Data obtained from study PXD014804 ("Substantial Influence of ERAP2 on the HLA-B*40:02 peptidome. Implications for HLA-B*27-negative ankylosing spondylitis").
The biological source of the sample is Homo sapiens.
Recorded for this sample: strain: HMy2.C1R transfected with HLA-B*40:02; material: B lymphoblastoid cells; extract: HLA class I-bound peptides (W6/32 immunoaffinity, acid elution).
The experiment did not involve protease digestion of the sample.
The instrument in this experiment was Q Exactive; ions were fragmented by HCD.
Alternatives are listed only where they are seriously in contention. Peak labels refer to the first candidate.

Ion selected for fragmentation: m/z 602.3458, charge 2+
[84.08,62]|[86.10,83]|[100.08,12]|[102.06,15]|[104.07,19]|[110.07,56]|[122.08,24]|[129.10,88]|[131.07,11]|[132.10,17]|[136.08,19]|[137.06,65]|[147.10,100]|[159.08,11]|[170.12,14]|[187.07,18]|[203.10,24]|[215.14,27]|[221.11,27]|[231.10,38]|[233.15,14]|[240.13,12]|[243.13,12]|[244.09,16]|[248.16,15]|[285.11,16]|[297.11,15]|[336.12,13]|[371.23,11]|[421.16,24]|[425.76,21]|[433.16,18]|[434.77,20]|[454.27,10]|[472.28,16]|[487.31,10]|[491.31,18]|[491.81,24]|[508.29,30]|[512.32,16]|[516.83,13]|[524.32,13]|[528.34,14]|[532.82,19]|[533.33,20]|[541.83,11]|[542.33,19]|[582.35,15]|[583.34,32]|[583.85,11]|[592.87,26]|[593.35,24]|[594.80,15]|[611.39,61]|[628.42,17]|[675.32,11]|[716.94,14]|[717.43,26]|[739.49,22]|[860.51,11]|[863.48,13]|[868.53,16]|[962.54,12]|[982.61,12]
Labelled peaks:
y1 132.10
y2 233.15
y7 860.51
y8++ 487.31
b2 231.10
b4 472.28
y2-H2O 215.14
b4-H2O 454.27
a2 203.10
immonium K-NH3 84.08
immonium L/I 86.10
immonium E 102.06
Rank 1: TEIKELKETL
Match confidence: confident
Modified residues: none; Precursor mass error: +1.0 ppm; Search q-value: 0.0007; Protein: Centromere protein F (CENPF, P49454); Location: 2841-2850; Observed mass: 1202.677 Da; Order taken from the database: T1-E2, E5-E8